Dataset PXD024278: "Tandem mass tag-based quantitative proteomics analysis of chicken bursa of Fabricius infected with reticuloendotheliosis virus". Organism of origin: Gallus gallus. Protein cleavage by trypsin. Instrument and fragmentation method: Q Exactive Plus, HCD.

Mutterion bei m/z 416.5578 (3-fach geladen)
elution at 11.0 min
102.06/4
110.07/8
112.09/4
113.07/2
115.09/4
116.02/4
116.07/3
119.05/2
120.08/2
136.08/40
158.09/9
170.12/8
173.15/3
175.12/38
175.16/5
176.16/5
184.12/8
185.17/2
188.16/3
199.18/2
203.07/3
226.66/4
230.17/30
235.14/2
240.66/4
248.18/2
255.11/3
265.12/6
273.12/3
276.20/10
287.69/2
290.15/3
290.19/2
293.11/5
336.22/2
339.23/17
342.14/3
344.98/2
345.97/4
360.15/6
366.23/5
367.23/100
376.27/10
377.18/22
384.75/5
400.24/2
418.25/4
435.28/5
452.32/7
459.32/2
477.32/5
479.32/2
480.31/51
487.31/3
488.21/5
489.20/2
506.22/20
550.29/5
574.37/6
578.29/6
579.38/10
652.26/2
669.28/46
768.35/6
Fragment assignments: {"175.12": "y1 +R", "290.15": "y2 +D", "377.18": "y3 +S", "506.22": "y4 +E", "669.28": "y5 +Y", "768.35": "y6 +V", "367.23": "b1 +[+229.1629]-H", "184.12": "b1(2+)", "480.31": "b2 +L", "240.66": "b2(2+)", "579.38": "b3 +V", "290.19": "b3(2+)", "158.09": "y1-NH3", "273.12": "y2-NH3", "360.15": "y3-NH3", "488.21": "y4-H2O", "489.20": "y4-NH3", "652.26": "y5-NH3", "339.23": "a1", "452.32": "a2", "203.07": "internal-SD", "265.12": "internal-YE-CO", "293.11": "internal-YE", "102.06": "immonium E", "110.07": "immonium H", "112.09": "immonium R-NH3", "136.08": "immonium Y", "230.17": "intact tag"}
Proposed sequence: [+229.1629]-HLVYESDR, 99%
PTMs: a TMT 6/10/11-plex tag on the N-terminus
Molecular formula: C52[13C]4H87N14[15N]O17
Error: +0.5 ppm
Share of listed intensity explained: 77%
Bond coverage: 7 of 7
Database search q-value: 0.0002
Protein match: Reticulocalbin-3 (LOC107050717, A0A8V0XAM1)
Residues: 317-324
Organism: Gallus gallus
Precursor neutral mass: 1246.652 Da